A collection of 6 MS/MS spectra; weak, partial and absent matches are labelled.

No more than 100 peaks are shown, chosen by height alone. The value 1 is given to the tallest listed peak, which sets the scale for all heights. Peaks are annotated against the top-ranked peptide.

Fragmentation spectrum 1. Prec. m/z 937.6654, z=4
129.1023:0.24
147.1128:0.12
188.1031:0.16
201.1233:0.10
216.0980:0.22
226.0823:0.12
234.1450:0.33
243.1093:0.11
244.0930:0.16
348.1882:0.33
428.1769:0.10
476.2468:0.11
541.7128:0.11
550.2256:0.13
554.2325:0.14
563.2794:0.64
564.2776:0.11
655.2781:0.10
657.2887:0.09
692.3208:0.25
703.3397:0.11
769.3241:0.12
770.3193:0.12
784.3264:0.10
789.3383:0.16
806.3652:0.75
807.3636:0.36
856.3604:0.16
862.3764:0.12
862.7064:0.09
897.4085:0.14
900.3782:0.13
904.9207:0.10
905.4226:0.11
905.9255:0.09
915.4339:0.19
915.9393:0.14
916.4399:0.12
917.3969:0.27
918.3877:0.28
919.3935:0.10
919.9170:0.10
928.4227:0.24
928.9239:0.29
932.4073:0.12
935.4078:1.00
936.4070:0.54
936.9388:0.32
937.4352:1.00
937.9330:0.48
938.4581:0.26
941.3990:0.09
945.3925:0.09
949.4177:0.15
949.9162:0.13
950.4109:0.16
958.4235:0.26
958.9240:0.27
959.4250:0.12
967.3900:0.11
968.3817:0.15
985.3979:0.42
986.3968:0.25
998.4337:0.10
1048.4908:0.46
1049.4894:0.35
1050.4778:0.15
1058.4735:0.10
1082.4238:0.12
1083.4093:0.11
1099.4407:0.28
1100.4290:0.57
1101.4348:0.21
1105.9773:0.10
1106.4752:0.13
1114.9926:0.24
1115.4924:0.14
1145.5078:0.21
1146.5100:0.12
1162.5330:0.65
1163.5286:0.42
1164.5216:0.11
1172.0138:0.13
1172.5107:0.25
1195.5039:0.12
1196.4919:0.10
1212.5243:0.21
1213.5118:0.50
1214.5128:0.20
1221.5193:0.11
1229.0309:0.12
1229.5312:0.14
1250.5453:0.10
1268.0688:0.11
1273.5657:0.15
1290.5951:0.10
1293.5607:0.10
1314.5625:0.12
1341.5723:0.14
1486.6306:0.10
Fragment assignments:
129.1023  y1-H2O+
147.1128  y1+
188.1031  a2+
216.0980  b2+
226.0823  int EN-H2O
234.1450  y2+
243.1093  int NQ
244.0930  int EN
348.1882  y3+
428.1769  int NPSE
476.2468  y4+
541.7128  b10-H2O++
554.2325  b5+
563.2794  y5+
564.2776  y5+ iso1
655.2781  b6+
692.3208  y6+
769.3241  b7+
770.3193  b7+ iso1
789.3383  y7-NH3+
806.3652  y7+
807.3636  y7+ iso1
856.3604  b8+
862.3764  b24+++
862.7064  b24+++ iso1
917.3969  y8-H2O+
918.3877  y8-NH3+
919.3935  y8-NH3+ iso1
935.4078  y8+
936.4070  y8+ iso1
949.4177  b18-H2O++
949.9162  b18-H2O++ iso1
950.4109  b18-H2O++ iso2
958.4235  b18++
958.9240  b18++ iso1
959.4250  b18++ iso2
967.3900  b9-H2O+
968.3817  b9-H2O+ iso1
985.3979  b9+
986.3968  b9+ iso1
998.4337  b19-NH3++
1048.4908  y9+
1049.4894  y9+ iso1
1050.4778  y9+ iso2
1082.4238  b10-H2O+
1083.4093  b10-H2O+ iso1
1100.4290  b10+
1101.4348  b10+ iso1
1105.9773  b21-H2O++
1106.4752  b21-H2O++ iso1
1114.9926  b21++
1115.4924  b21++ iso1
1145.5078  y10-NH3+
1146.5100  y10-NH3+ iso1
1162.5330  y10+
1163.5286  y10+ iso1
1164.5216  y10+ iso2
1172.0138  b22++
1172.5107  b22++ iso1
1195.5039  b11-H2O+
1196.4919  b11-NH3+
1213.5118  b11+
1214.5128  b11+ iso1
1229.0309  b23++
1229.5312  b23++ iso1
1273.5657  y11-NH3+
1290.5951  y11+
1314.5625  b12+
1341.5723  b25-NH3++
Plausible peptides:
- NTSNHTNSEN(deam)LTGNSTKNPSENNQNLENESQNSK via the M+1 peak (more likely than not, 70%)
- NTSNHTNSENLTGN(deam)STKNPSENNQNLENESQNSK via the M+1 peak (less likely, 20%)
The peaks do not settle the modification site.
Neutral mass: 3746.632 Da (M+1 peak)

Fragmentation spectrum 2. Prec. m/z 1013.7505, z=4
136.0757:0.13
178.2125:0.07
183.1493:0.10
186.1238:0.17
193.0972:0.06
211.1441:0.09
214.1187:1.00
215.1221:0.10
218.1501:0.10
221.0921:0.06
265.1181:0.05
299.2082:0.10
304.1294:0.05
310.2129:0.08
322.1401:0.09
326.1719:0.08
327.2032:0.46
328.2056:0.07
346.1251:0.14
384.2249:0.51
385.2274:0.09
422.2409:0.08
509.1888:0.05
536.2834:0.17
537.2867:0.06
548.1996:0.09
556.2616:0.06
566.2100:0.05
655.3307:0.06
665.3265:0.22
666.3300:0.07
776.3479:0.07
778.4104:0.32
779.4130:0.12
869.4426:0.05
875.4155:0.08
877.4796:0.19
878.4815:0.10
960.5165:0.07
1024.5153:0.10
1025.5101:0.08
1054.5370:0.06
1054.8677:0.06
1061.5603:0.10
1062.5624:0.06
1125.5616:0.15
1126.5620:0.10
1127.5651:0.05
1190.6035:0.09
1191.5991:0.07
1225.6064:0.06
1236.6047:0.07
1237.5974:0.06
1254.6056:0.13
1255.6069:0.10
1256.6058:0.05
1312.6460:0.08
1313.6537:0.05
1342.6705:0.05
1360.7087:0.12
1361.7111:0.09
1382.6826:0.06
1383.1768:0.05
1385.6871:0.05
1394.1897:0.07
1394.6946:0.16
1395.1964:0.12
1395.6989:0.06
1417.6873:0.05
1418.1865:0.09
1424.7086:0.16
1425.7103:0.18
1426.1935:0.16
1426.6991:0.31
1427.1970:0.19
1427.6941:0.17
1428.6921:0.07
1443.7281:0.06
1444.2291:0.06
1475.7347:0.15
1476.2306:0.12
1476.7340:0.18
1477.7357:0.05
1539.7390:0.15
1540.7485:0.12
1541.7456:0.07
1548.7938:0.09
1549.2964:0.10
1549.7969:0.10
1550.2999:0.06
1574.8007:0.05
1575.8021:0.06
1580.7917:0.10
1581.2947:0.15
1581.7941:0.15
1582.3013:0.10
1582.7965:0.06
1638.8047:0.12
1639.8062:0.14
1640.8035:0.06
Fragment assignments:
136.0757  immonium Y
218.1501  y2+
299.2082  int IKG
304.1294  int GYT-H2O
310.2129  int PIV
322.1401  int GYT
326.1719  int DPI
346.1251  int TED
422.2409  y4+
509.1888  int YTED
536.2834  y5+
537.2867  y5+ iso1
665.3265  y6+
666.3300  y6+ iso1
778.4104  y7+
779.4130  y7+ iso1
877.4796  y8+
878.4815  y8+ iso1
960.5165  y9-CH4SO+
1024.5153  y9+
1025.5101  y9+ iso1
1061.5603  y10-CH4SO+
1062.5624  y10-CH4SO+ iso1
1125.5616  y10+
1126.5620  y10+ iso1
1127.5651  y10+ iso2
1190.6035  y11-CH4SO+
1191.5991  y11-CH4SO+ iso1
1236.6047  y11-H2O+
1237.5974  y11-H2O+ iso1
1254.6056  y11+
1255.6069  y11+ iso1
1256.6058  y11+ iso2
1360.7087  y13-CH4SO+
1361.7111  y13-CH4SO+ iso1
1382.6826  y26++
1383.1768  y26++ iso1
1394.1897  y27-CH4SO++
1394.6946  y27-CH4SO++ iso1
1395.1964  y27-CH4SO++ iso2
1395.6989  y27-CH4SO++ iso3
1424.7086  y13+
1425.7103  y13+ iso1
1426.1935  y27++
1426.6991  y27++ iso1
1427.1970  y27++ iso2
1427.6941  y27++ iso3
1443.7281  y28-CH4SO++
1444.2291  y28-CH4SO++ iso1
1475.7347  y28++
1476.2306  y28++ iso1
1476.7340  y28++ iso2
1539.7390  y14+
1540.7485  y14+ iso1
1541.7456  y14+ iso2
1548.7938  y30-CH4SO++
1549.2964  y30-CH4SO++ iso1
1549.7969  y30-CH4SO++ iso2
1550.2999  y30-CH4SO++ iso3
1574.8007  y15-CH4SO+
1575.8021  y15-CH4SO+ iso1
1580.7917  y30++
1581.2947  y30++ iso1
1581.7941  y30++ iso2
1582.3013  y30++ iso3
1638.8047  y15+
1639.8062  y15+ iso1
1640.8035  y15+ iso2
Plausible peptides:
- (ac)-GILGYTEDPIVSSDIKGNSHSSIVDGLETM(ox)VLENGFAK via the M+1 peak (highly likely, 85%)
- (ac)-GILGYTEDPIVSSDIKGN(deam)SHSSIVDGLETM(ox)VLENGFAK (less likely, 10%)
A deamidated peptide is hard to tell from a heavier isotope of the unmodified one.
Calculated mass: 4049.9780 Da
Backbone bonds with an ion: 16 of 37
Neutral mass: 4050.973 Da (M+1 peak)
Order taken from the database: G1-D8, P9-I10, S13-I23, G26-L27, G35-F36, A37-K38

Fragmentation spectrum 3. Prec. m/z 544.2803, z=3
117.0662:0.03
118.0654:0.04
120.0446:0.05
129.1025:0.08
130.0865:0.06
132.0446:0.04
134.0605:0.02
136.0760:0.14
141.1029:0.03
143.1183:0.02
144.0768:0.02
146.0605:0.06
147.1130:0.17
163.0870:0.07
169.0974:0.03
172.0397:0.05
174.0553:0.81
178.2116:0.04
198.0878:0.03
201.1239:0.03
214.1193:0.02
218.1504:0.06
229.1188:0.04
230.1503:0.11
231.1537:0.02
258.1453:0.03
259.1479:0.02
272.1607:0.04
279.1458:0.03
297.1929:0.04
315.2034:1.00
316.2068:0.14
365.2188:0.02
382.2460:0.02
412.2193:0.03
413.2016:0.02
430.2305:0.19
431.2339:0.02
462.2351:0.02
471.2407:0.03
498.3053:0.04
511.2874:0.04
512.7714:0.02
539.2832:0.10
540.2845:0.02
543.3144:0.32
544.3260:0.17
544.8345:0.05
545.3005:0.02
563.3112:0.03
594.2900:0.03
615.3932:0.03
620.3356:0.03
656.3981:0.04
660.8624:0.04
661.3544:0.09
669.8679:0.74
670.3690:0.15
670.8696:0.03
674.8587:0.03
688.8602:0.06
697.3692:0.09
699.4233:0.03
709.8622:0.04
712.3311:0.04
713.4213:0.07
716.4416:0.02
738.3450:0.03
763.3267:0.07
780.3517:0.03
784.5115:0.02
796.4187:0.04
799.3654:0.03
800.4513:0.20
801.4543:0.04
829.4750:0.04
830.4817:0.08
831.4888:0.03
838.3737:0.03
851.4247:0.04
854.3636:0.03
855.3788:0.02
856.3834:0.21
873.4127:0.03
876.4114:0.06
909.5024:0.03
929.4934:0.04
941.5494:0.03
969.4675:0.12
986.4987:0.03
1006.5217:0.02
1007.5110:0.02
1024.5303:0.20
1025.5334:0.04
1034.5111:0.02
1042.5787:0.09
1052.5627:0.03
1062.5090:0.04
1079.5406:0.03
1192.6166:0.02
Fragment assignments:
129.1025  y1-H2O+
130.0865  y1-NH3+
147.1130  y1+
201.1239  y2-NH3+
218.1504  y2+
258.1453  int SGI
272.1607  y5++
297.1929  y3-H2O+
315.2034  y3+
316.2068  y3+ iso1
412.2193  y4-H2O+
413.2016  y4-NH3+
430.2305  y4+
431.2339  y4+ iso1
656.3981  y6+
713.4213  y7+
800.4513  y8+
801.4543  y8+ iso1
929.4934  y9+
1042.5787  y10+
Plausible peptides:
- (ac)-WVNM(ox)IESGIIDPAK (about even, 55%)
- (ac)-W(ox)VNMIESGIIDPAK (less likely, 35%)
The peaks do not settle the modification site.
Neutral mass: 1629.819 Da

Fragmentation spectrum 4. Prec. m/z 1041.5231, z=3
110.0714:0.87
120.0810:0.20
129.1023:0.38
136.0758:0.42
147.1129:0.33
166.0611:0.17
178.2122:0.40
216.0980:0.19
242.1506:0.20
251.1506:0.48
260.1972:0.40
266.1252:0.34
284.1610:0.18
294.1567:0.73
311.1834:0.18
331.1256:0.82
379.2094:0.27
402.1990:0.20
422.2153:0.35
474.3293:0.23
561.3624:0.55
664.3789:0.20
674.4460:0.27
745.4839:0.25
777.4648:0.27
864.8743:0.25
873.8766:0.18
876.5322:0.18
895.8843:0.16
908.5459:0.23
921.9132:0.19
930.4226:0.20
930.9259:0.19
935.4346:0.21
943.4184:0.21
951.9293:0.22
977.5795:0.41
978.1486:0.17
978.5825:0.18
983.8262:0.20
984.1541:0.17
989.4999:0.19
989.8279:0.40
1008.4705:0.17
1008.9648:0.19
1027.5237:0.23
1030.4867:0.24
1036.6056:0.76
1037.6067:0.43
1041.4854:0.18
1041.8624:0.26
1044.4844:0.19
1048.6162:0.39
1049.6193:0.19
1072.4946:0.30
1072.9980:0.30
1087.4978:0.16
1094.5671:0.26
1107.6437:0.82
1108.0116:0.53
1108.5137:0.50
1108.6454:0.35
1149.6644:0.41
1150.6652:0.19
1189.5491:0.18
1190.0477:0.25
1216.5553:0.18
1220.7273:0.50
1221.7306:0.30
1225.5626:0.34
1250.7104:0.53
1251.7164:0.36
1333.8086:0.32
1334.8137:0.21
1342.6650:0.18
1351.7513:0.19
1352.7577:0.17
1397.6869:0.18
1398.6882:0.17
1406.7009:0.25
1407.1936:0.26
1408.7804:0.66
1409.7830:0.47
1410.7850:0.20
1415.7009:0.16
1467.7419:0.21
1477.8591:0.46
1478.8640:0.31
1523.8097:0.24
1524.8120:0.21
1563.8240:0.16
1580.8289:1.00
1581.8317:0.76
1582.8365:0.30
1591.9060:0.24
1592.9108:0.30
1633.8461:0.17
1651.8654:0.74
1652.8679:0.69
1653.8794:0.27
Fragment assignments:
110.0714  immonium H
129.1023  y1-H2O+
136.0758  immonium Y
147.1129  y1+
242.1506  int LAG
260.1972  y2+
266.1252  int HQ
474.3293  y4+
561.3624  y5+
674.4460  y6+
745.4839  y7+
908.5459  y8+
935.4346  b8+
951.9293  b17++
989.8279  y28+++
1008.4705  b18++
1008.9648  b18++ iso1
1036.6056  y10+
1037.6067  y10+ iso1
1072.4946  b20++
1072.9980  b20++ iso1
1094.5671  y21++
1107.6437  y11+
1108.0116  b21++
1108.5137  b21++ iso1
1108.6454  y11+ iso1
1189.5491  b22++
1190.0477  b22++ iso1
1216.5553  b23-NH3++
1220.7273  y12+
1221.7306  y12+ iso1
1333.8086  y13+
1334.8137  y13+ iso1
1342.6650  y26-H2O++
1406.7009  y27-H2O++
1407.1936  y27-H2O++ iso1
1415.7009  y27++
1477.8591  y15+
1478.8640  y15+ iso1
1591.9060  y16+
1592.9108  y16+ iso1
Plausible peptides:
- (ac)-IHQNN(deam)GLDTEN(deam)NHNGSLLAGAYAISTLIK (less likely, 25%)
- (ac)-IHQ(deam)NNGLDTEN(deam)NHNGSLLAGAYAISTLIK (less likely, 20%)
- (ac)-IHQN(deam)NGLDTEN(deam)NHNGSLLAGAYAISTLIK (less likely, 15%)
- (ac)-IHQNN(deam)GLDTENNHN(deam)GSLLAGAYAISTLIK (less likely, 10%)
The peaks do not settle the modification site.
Neutral mass: 3121.547 Da

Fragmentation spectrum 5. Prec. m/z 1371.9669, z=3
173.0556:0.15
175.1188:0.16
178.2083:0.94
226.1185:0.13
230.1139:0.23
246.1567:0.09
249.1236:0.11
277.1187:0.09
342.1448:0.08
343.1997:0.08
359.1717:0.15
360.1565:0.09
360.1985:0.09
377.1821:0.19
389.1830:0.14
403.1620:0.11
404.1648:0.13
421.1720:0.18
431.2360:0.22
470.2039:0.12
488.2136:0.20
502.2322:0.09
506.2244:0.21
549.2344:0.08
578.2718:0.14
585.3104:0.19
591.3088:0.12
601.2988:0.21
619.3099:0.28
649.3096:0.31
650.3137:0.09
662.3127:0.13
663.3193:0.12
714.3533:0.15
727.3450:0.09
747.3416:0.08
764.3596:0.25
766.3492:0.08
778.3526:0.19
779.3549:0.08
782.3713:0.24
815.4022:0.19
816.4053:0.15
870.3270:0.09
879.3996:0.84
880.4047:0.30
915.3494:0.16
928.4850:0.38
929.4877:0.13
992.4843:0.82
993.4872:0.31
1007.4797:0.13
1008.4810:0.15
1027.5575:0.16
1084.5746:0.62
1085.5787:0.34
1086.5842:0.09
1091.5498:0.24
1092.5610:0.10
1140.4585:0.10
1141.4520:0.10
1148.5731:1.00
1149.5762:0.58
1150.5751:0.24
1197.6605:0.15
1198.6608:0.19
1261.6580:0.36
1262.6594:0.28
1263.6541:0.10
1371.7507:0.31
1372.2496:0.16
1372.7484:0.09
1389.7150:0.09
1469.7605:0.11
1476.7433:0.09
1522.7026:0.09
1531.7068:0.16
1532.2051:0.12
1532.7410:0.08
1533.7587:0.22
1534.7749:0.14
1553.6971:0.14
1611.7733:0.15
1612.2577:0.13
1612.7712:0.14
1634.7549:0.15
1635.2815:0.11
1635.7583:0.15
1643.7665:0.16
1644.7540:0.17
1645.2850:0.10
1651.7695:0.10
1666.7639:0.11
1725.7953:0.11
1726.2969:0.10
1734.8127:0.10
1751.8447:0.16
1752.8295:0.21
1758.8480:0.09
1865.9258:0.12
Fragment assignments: -
Plausible peptides: no confident match
Neutral mass: 4112.879 Da

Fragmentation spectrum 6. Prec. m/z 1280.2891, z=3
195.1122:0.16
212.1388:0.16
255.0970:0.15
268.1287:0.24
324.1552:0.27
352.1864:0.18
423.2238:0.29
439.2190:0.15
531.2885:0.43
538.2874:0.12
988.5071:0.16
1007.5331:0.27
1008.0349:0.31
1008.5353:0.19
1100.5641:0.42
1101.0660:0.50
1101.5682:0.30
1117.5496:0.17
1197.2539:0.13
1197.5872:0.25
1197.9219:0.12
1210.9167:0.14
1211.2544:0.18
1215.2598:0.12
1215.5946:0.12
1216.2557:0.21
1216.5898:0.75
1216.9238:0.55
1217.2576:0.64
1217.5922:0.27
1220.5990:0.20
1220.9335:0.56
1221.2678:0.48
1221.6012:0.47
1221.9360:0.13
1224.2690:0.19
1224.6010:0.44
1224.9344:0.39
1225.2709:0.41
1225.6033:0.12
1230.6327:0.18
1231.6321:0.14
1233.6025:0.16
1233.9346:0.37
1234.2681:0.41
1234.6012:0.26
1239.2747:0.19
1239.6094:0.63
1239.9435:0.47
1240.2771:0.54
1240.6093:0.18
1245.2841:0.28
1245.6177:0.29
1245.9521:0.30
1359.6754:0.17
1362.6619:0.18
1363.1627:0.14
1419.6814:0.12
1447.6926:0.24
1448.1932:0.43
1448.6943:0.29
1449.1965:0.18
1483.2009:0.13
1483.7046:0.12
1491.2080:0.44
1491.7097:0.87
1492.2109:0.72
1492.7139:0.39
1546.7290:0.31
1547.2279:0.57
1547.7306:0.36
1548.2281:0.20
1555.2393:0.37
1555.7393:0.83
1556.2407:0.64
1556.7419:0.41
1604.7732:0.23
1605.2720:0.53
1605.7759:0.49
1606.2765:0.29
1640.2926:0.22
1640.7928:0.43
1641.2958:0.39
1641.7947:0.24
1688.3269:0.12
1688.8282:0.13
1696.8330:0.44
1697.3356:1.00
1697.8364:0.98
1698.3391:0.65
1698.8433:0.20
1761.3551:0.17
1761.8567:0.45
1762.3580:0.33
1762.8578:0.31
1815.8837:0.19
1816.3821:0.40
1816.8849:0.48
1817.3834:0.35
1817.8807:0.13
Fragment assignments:
531.2885  y4+
988.5071  y8+
1007.5331  y17++
1008.0349  y17++ iso1
1008.5353  y17++ iso2
1100.5641  y19++
1101.0660  y19++ iso1
1101.5682  y19++ iso2
1117.5496  y9+
1217.2576  y33+++
1217.5922  y33+++ iso1
1230.6327  y10+
1231.6321  y10+ iso1
1359.6754  y11+
1447.6926  y26++
1448.1932  y26++ iso1
1448.6943  y26++ iso2
1449.1965  y26++ iso3
1491.2080  y27++
1491.7097  y27++ iso1
1492.2109  y27++ iso2
1492.7139  y27++ iso3
1555.2393  y28++
1555.7393  y28++ iso1
1556.2407  y28++ iso2
1556.7419  y28++ iso3
1604.7732  y29++
1605.2720  y29++ iso1
1605.7759  y29++ iso2
1606.2765  y29++ iso3
1640.2926  y30++
1640.7928  y30++ iso1
1641.2958  y30++ iso2
1641.7947  y30++ iso3
1688.3269  y31-NH3++
1688.8282  y31-NH3++ iso1
1696.8330  y31++
1697.3356  y31++ iso1
1697.8364  y31++ iso2
1698.3391  y31++ iso3
1761.3551  y32++
1761.8567  y32++ iso1
1762.3580  y32++ iso2
1762.8578  y32++ iso3
Plausible peptides:
- (ac)-M(ox)KELAVQSGNGTYSDADRGSIQIEIEQLTDEINR (almost certain, 99%)
Calculated mass: 3837.8327 Da
Mass error: +3.3 ppm
Backbone bonds with an ion: 15 of 33
Neutral mass: 3837.845 Da
Order taken from the database: G9-D15, A16-D17, R18-I23, Q27-D30, E31-R34

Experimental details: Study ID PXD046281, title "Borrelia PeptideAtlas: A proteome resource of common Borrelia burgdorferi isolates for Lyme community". The sample was taken from Borreliella burgdorferi. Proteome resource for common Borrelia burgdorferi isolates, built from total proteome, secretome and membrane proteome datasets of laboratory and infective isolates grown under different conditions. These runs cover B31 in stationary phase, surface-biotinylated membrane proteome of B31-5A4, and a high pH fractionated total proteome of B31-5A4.